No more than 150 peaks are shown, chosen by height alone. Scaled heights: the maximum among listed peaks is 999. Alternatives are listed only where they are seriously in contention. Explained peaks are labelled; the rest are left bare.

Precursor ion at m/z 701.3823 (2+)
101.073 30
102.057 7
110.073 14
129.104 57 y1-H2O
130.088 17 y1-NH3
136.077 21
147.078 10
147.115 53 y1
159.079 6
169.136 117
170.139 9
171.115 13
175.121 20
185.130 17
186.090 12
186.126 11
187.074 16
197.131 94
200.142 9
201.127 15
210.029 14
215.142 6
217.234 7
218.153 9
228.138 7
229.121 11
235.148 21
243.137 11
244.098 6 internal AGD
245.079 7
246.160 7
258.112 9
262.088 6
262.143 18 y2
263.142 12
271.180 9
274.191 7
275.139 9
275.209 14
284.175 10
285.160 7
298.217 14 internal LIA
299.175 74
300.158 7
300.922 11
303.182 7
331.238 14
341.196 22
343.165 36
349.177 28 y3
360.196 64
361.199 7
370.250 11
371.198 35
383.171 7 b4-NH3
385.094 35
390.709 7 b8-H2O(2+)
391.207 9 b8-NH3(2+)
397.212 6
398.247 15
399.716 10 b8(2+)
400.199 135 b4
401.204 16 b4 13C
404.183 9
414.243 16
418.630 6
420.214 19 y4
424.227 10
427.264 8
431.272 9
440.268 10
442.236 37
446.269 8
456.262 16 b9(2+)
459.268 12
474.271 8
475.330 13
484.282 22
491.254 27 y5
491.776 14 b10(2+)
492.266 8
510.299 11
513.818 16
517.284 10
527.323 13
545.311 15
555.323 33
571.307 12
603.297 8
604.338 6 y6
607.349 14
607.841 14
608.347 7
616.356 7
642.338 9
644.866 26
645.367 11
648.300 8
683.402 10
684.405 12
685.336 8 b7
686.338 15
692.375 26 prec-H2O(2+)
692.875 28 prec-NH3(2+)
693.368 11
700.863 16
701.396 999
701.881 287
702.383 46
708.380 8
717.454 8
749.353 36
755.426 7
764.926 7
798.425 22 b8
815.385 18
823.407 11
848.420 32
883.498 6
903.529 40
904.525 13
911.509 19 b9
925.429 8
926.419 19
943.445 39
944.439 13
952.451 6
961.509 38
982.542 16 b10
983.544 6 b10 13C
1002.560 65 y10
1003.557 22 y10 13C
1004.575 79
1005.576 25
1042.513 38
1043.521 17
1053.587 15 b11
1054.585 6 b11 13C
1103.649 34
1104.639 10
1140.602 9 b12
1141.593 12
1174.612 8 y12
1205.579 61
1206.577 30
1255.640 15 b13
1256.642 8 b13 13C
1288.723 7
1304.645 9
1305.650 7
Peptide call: RAGDPSTLIAASDK, probability 99%
PTMs: none | Elemental formula: C58H100N18O22 | Protein: UDP-glucose 4-epimerase (galE, A0AAW9JYU7) | Residues: 282-295 | Protein's organism: Carnobacterium maltaromaticum | Observed mass: 1400.750 Da | Order not fixed by the main ion series: R1-A2, G3-D4, P5-T7

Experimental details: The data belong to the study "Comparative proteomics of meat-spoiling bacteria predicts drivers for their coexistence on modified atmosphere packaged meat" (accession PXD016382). Experimental condition: material: bacterial cells; medium: meat simulation medium; time: exponential growth phase. The protein sample was treated with trypsin for digestion. The instrument was Q Exactive HF-X, and the fragmentation method was HCD.